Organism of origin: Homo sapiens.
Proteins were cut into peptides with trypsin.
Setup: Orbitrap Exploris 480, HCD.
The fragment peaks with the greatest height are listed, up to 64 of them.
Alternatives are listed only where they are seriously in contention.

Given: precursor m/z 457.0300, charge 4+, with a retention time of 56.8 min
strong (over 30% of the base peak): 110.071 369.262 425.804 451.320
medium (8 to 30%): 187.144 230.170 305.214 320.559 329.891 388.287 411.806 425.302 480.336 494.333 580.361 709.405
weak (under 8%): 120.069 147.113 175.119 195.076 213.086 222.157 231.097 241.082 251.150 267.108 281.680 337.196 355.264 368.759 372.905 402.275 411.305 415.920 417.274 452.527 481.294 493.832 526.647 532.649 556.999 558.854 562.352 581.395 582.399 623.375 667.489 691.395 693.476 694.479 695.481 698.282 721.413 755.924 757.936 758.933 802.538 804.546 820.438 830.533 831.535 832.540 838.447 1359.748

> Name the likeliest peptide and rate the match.
(+304.21)-K(+304.21)LHEEEK(+304.21)
Certainty: confident, 99%

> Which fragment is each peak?
| m/z | ion |
|---|---|
| 110.071 | immonium H |
| 251.150 | int. LH |
| 267.108 | int. HE |
| 281.680 | y2-H2O++ |
| 305.214 | cleaved tag |
| 329.891 | b3+++ |
| 369.262 | b1++ |
| 372.905 | b4+++ |
| 415.920 | b5+++ |
| 425.804 | b2++ |
| 451.320 | y1 |
| 452.527 | prec-H2O++++ |
| 494.333 | b3++ |
| 558.854 | b4++ |
| 562.352 | y2-H2O |
| 580.361 | y2 |
| 623.375 | b5++ |
| 691.395 | y3-H2O |
| 709.405 | y3 |
| 820.438 | y4-H2O |
| 838.447 | y4 |

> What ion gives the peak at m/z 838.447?
m/z 838.447 is due to y4, that is, the last 4 residues (EEEK), charge 1+.

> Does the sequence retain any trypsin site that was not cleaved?
n = 1; after K1.